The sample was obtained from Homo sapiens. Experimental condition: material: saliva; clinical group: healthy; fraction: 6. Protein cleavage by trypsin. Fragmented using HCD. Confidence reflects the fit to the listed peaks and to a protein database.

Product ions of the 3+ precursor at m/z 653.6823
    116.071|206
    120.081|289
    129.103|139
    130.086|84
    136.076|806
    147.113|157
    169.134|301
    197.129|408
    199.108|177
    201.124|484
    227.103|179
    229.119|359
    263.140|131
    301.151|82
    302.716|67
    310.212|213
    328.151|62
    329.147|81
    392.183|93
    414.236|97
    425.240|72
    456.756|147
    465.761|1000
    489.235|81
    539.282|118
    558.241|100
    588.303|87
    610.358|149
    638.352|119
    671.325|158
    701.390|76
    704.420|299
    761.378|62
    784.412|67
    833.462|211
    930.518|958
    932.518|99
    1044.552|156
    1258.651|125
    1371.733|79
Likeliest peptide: DLYPVIN(deam)GGVPETTELLK
Conf.: 99%
Not ruled out: none close
Mods: deamidation on N7; Formula: C89H143N19O30; Protein match: Aldehyde dehydrogenase, dimeric NADP-preferring (ALDH3A1, P30838); Protein's organism: Homo sapiens
Explained peaks: 465.761: y8^2, 930.518: y8, 136.076: imm. Y, 201.124: a2, 197.129: internal-PV, 229.119: b2, 169.134: internal-PV-CO, 704.420: y6, 310.212: internal-PVI, 833.462: y7, 227.103: internal-PE, 199.108: internal-PE-CO, 671.325: internal-PETTEL, 147.113: y1, 456.756: y8-H2O^2, 129.103: y1-H2O, 1258.651: y12, 539.282: internal-PVIN(deam)GG, 558.241: internal-PETTE, 392.183: b3, 588.303: b5, 130.086: y1-NH3, 329.147: internal-N(deam)GGV, 489.235: b4, 1371.733: y13, 701.390: b6, 425.240: internal-PVIN(deam), 328.151: internal-PET